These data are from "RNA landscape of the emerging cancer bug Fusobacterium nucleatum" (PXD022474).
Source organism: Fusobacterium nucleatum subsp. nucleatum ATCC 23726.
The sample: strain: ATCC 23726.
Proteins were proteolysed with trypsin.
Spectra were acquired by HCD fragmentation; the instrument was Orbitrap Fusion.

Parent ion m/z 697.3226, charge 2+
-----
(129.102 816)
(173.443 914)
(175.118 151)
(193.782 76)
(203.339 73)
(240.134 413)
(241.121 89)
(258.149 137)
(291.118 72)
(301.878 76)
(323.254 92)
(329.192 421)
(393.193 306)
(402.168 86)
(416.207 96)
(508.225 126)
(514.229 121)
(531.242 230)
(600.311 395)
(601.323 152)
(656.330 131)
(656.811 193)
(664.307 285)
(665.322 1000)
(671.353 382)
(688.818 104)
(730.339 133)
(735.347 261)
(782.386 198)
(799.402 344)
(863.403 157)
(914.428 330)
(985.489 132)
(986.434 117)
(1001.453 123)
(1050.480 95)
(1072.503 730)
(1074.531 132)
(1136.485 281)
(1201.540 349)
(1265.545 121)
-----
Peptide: KESADQAGVDAM[Oxidation]R
Certainty: 0.99
Could also be: nothing close
PTMs: oxidation on M12
Elemental formula: C54H92N18O23S
Mass error: +0.2 ppm
Species: Fusobacterium nucleatum
Precursor neutral mass: 1392.631 Da
Order not shown by the fragments: S3-A4, G8-V9
Assigned peaks:
-----
(129.102 816) (unknown)
(173.443 914) (unknown)
(175.118 151) (y1)
(193.782 76) (unknown)
(203.339 73) (unknown)
(240.134 413) (b2-H2O)
(241.121 89) (b2-NH3)
(258.149 137) (b2)
(291.118 72) (unknown)
(301.878 76) (unknown)
(323.254 92) (unknown)
(329.192 421) (y3-CH4SO)
(393.193 306) (y3)
(402.168 86) (unknown)
(416.207 96) (b4)
(508.225 126) (y4)
(514.229 121) (unknown)
(531.242 230) (b5)
(600.311 395) (y6-CH4SO)
(601.323 152) (unknown)
(656.330 131) (unknown)
(656.811 193) (unknown)
(664.307 285) (y6)
(665.322 1000) (parent-CH4SO^2)
(671.353 382) (y7-CH4SO)
(688.818 104) (parent-NH3^2)
(730.339 133) (b7)
(735.347 261) (y7)
(782.386 198) (unknown)
(799.402 344) (y8-CH4SO)
(863.403 157) (y8)
(914.428 330) (unknown)
(985.489 132) (unknown)
(986.434 117) (unknown)
(1001.453 123) (b10)
(1050.480 95) (unknown)
(1072.503 730) (b11)
(1074.531 132) (unknown)
(1136.485 281) (y11)
(1201.540 349) (y12-CH4SO)
(1265.545 121) (y12)
-----